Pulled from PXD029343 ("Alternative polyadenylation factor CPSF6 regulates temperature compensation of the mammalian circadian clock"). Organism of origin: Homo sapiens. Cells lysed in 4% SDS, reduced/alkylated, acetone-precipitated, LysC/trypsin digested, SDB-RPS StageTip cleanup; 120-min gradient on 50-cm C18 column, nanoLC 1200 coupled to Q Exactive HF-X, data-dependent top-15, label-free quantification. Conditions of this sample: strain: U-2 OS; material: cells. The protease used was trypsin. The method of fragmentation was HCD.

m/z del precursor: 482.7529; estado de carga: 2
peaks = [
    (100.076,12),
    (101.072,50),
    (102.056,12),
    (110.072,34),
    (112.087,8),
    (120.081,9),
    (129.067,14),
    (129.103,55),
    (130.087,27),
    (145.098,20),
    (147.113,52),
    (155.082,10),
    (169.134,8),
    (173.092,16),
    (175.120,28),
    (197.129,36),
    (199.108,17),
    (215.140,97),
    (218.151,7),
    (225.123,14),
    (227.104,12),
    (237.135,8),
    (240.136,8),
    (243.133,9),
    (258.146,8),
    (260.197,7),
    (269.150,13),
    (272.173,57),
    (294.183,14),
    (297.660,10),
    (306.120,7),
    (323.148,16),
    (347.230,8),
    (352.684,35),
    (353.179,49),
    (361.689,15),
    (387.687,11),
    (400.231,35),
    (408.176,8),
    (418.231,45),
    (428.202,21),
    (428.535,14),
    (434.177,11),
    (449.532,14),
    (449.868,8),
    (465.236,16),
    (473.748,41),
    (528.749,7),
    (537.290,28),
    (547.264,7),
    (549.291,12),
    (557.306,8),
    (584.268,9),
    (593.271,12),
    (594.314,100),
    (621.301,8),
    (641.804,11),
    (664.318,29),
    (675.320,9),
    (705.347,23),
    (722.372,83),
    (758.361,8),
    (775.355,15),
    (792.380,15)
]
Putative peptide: EIQGHQPR - near certain
Mods: none
Precursor mass error: +2.7 ppm
Intensity explained: 55%
Cleavages seen: 7 of 7
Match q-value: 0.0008
Species: Homo sapiens
Precursor neutral mass: 963.491 Da
Order not shown by the fragments: none
Assignments: 101.07 [Q immonium]; 102.06 [a1]; 110.07 [H immonium]; 112.09 [R-NH3 immonium]; 175.12 [y1]; 215.14 [a2]; 225.12 [b2-H2O]; 243.13 [b2]; 269.15 [y4²⁺]; 272.17 [y2]; 297.66 [y5²⁺]; 323.15 [int. QGH]; 353.18 [b3-H2O]; 361.69 [y6²⁺]; 400.23 [y3]; 418.23 [y7²⁺]; 473.75 [prec-H2O²⁺]; 537.29 [y4]; 547.26 [b5-H2O]; 594.31 [y5]; 675.32 [b6-H2O]; 705.35 [y6-NH3]; 722.37 [y6]